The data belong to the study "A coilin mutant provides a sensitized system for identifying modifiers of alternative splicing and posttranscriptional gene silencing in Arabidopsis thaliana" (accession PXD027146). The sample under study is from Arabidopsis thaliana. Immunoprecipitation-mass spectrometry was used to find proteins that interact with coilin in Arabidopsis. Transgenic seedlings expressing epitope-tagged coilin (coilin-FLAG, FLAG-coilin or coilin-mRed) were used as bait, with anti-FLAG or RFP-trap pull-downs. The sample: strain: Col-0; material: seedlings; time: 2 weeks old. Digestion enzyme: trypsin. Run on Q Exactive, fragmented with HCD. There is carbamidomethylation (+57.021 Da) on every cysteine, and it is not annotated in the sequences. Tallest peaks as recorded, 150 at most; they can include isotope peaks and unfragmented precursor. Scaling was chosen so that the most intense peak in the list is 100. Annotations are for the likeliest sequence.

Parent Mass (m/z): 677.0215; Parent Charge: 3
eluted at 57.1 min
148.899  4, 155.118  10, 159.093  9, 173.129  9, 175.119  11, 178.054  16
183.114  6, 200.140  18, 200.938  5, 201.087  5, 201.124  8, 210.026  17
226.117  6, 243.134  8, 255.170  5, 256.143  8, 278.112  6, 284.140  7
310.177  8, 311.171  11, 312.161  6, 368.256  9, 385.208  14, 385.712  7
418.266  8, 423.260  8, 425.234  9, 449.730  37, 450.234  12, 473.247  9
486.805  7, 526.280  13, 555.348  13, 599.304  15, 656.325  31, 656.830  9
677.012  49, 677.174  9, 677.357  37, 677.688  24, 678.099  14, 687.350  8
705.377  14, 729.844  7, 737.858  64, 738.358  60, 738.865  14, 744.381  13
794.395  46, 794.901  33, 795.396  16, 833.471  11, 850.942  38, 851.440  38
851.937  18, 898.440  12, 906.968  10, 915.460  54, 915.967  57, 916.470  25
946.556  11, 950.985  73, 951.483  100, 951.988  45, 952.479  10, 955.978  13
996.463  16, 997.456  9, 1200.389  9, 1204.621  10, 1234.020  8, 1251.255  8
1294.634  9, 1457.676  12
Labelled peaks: y1 at 175.12 | b2-17 at 183.11 | b2 at 200.14 | internal AE at 201.09 | internal EL at 243.13 | internal YN at 278.11 | b3-18 at 311.17 | y6(2+) at 385.21 | y6(2+) iso1 at 385.71 | b4-17 at 425.23 | y7(2+) at 449.73 | y7(2+) iso1 at 450.23 | y4 at 526.28 | b5 at 555.35 | y10(2+) at 599.30 | y11(2+) at 656.33 | y11(2+) iso1 at 656.83 | y12(2+) at 737.86 | y12(2+) iso1 at 738.36 | y12(2+) iso2 at 738.87 | y13(2+) at 794.40 | y13(2+) iso1 at 794.90 | y13(2+) iso2 at 795.40 | y14(2+) at 850.94 | y14(2+) iso1 at 851.44 | y14(2+) iso2 at 851.94 | y7 at 898.44 | y15(2+) at 915.46 | y15(2+) iso1 at 915.97 | y15(2+) iso2 at 916.47 | y16(2+) at 950.99 | y16(2+) iso1 at 951.48 | y16(2+) iso2 at 951.99 | y8-17 at 996.46 | y11-17 at 1294.63 | y12-17 at 1457.68
Call: KAELLYNAIDESRGFFR [0.99]
Monoisotopic mass: 2028.0429 Da | Matched intensity: 69% | Precursor neutral mass: 2028.043 Da